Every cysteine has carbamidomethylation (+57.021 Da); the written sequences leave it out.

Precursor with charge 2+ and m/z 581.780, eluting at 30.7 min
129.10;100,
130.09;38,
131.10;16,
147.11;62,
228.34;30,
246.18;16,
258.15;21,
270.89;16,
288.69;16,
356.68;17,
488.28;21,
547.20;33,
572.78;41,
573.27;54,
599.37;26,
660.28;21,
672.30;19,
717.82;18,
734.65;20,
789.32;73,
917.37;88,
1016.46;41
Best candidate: CRDDIEQVK
ID confidence: 99%
Modifications: only the fixed ones
Molecular formula: C46H79N15O18S
Calculated mass: 1161.5448 Da
Explained intensity: 72%
Bond coverage: 5 of 8
Species: Mus musculus
Observed mass: 1161.545 Da
Peptide ends: one end was not made by the enzyme
Interpreted peaks:
y1-H2O	129.10
b7	917.37
b6	789.32
y1	147.11
p-NH3++	573.27
b8	1016.46
p-H2O++	572.78
y1-NH3	130.09
b4	547.20
b5	660.28
y2	246.18

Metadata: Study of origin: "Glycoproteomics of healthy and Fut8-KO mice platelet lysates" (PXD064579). The sample analysed here came from Mus musculus. Sample conditions: material: platelet lysate; extract: HILIC glycopeptide enrichment of tryptic peptides. Digestion was done with trypsin. Fragment spectra were generated by HCD and measured on Orbitrap Exploris 480.